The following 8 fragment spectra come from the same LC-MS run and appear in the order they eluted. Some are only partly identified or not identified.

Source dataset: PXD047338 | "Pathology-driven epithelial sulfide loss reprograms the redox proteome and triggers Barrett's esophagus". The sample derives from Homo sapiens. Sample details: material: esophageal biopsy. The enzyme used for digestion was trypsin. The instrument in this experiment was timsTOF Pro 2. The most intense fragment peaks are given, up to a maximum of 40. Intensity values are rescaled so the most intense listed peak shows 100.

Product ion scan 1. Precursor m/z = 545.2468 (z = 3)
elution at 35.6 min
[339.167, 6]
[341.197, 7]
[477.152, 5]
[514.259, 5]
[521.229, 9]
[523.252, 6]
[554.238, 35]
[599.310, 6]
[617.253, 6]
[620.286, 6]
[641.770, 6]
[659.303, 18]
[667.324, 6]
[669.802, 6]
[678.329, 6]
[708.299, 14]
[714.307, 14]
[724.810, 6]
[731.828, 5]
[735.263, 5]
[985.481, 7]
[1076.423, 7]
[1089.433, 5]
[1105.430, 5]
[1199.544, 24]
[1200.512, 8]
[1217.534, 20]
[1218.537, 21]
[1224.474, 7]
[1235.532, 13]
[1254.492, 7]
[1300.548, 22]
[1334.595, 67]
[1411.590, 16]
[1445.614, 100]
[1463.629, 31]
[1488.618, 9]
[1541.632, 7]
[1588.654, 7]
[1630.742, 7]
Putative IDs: {"AVEVQGPSLESGDHGK plus an aluminium ion in place of three protons (+23.958 Da), site not determined": "uncertain"}
Peak assignments:
mz,ion
1445.614,y14-H2O
1334.595,y13
554.238,y11++
1463.629,y14
1218.537,y12-H2O isotope
1217.534,y12-H2O
1235.532,y12
341.197,y3
735.263,y7-H2O

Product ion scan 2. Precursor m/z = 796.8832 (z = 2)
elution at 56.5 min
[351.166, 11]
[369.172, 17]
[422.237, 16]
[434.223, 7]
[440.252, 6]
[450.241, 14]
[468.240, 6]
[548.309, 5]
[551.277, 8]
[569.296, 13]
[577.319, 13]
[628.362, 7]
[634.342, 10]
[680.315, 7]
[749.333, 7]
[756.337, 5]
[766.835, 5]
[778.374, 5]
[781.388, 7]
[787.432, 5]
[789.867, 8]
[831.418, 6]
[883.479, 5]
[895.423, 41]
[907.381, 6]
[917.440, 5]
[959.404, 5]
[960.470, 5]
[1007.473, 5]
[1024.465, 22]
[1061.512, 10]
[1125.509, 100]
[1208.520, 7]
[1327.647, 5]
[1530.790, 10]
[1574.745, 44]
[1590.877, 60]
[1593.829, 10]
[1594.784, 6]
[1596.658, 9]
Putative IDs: {"IN[Ammonia-loss]GTVTENM[Oxidation]SLTDAK": "favoured"}
Peak assignments:
mz,ion
1125.509,y10
895.423,y8
1024.465,y9
369.172,b4
450.241,b5-H2O
569.296,b6
351.166,b4-H2O
634.342,y6
1061.512,y10-CH4SO
551.277,b6-H2O
781.388,y7
680.315,b7-H2O
434.223,y4
831.418,y8-CH4SO
468.240,b5
440.252,a5
960.470,y9-CH4SO
959.404,b9

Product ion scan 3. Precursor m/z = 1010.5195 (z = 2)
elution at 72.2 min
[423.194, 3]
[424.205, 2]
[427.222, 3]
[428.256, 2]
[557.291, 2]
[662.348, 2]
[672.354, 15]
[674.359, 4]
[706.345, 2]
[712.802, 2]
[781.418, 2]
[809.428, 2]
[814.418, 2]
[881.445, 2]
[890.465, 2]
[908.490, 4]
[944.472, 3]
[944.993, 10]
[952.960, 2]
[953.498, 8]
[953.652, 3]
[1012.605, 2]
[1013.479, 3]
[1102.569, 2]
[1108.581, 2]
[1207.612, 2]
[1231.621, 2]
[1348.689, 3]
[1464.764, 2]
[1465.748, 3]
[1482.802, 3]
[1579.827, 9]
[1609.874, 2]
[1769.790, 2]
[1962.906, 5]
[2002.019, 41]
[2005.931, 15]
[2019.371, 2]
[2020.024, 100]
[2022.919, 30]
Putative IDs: {"QPSQPPPQEIFVPTTKEP": "uncertain"}
Peak assignments:
mz,ion
672.354,y6
1579.827,y14
1348.689,b12
1482.802,y13
423.194,b4-H2O
1465.748,y13-NH3
944.472,b17-NH3++
1231.621,b11-H2O
1464.764,y13-H2O
557.291,y5-H2O
1102.569,b10
781.418,y14-H2O++

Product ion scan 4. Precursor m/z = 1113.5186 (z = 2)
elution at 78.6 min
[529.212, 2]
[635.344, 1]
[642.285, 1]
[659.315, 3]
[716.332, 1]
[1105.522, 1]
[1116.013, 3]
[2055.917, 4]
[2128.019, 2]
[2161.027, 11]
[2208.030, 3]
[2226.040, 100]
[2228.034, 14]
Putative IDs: {"GIGM[Oxidation]GNIGPAGM[Dioxidation]GMEGIGFGINK": "outside chance", "GIGM[Oxidation]GNIGPAGMGM[Dioxidation]EGIGFGINK": "outside chance"}
Peak assignments for the first candidate:
mz,ion
2226.040,p
2055.917,y21
659.315,b7
529.212,b6-NH3
642.285,b7-NH3
716.332,b8
635.344,y6
1105.522,y11-NH3

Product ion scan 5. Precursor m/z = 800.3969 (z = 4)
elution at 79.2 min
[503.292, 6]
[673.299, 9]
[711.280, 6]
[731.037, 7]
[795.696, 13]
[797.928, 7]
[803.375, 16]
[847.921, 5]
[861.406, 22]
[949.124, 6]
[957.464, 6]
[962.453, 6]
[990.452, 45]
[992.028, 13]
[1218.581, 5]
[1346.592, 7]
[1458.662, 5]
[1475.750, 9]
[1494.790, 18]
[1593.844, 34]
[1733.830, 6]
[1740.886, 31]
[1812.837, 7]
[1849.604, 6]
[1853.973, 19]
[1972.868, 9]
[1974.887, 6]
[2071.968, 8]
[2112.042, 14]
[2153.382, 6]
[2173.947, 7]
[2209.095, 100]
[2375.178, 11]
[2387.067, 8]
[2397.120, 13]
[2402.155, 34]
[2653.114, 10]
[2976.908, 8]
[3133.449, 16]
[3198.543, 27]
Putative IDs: {"KLNFN[Deamidated]GEGEPEELM[Oxidation]VDNWRPAQPLKNR": "favoured", "KLNFN[Deamidated]GEGEPEELMVDNW[Oxidation]RPAQPLKNR": "outside chance"}
Peak assignments for the first candidate:
mz,ion
2209.095,y18
990.452,b9
1593.844,y13
1740.886,y14
3198.543,p
861.406,b8
1853.973,y15
1494.790,y12
2112.042,y17
992.028,y16++
673.299,b12++
503.292,b4
962.453,a9
1458.662,b13

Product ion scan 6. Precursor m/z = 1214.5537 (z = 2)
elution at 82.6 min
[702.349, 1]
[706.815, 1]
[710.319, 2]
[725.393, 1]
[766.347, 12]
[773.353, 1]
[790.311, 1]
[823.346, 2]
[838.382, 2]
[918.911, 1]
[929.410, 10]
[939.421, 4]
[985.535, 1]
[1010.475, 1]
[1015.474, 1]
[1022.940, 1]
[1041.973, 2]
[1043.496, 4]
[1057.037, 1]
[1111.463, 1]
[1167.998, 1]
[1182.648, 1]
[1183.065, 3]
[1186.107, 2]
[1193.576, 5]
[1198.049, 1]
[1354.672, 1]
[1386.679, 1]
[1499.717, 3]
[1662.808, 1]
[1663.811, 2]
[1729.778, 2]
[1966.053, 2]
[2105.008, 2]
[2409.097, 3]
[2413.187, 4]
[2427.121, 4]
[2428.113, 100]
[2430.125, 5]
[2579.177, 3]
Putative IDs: {"FISGSM[Oxidation]AGATAQTFIYPM[Dioxidation]EVMK": "outside chance", "FISGSM[Oxidation]AGATAQTFIYPMEVM[Dioxidation]K": "outside chance"}
Peak assignments for the first candidate:
mz,ion
2428.113,p
766.347,y6
929.410,y7
939.421,b10
1499.717,b15
710.319,b7
838.382,b9
1663.811,b16 isotope
1010.475,b11
1662.808,b16

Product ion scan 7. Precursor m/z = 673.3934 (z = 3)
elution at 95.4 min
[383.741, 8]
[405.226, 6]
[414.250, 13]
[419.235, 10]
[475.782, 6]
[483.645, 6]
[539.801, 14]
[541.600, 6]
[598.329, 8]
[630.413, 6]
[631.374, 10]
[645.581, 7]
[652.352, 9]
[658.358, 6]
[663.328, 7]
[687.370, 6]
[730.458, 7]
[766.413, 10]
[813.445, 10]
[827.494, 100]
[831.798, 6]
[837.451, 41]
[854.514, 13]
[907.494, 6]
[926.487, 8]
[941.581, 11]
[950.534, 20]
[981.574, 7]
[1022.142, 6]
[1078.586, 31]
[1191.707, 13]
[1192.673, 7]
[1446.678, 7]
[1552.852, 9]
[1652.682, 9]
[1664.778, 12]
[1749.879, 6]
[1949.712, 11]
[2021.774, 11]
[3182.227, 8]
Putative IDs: {"STRPVGPAALQLPVALNSVK": "probable"}
Bond coverage: 7 of 19 | Protein: Envoplakin (EVPL, Q92817) | Protein positions: 595-614
Peak assignments:
mz,ion
827.494,y8
837.451,b9
1078.586,b11
950.534,b10
539.801,b11++
414.250,y8++
631.374,y6
766.413,b8
419.235,b9++
598.329,b6

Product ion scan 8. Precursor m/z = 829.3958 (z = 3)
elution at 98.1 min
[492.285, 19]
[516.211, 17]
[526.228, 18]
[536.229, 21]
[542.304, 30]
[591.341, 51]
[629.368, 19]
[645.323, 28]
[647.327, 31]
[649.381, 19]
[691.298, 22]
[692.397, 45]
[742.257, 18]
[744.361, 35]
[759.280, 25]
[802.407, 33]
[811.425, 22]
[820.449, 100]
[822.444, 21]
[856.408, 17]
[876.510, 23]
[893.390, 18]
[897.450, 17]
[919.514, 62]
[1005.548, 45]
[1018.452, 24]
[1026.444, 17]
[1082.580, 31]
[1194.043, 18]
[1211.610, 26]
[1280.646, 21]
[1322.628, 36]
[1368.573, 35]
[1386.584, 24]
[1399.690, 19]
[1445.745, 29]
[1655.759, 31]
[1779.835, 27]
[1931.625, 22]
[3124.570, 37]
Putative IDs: {"QAWFIENEEQEYVQTVK[Carbamyl]SSK": "outside chance"}
Peak assignments:
mz,ion
820.449,y7
919.514,y8
591.341,y5
692.397,y6
1082.580,y9
1211.610,y10
1386.584,b11-H2O
1018.452,b8
492.285,y4
856.408,y14++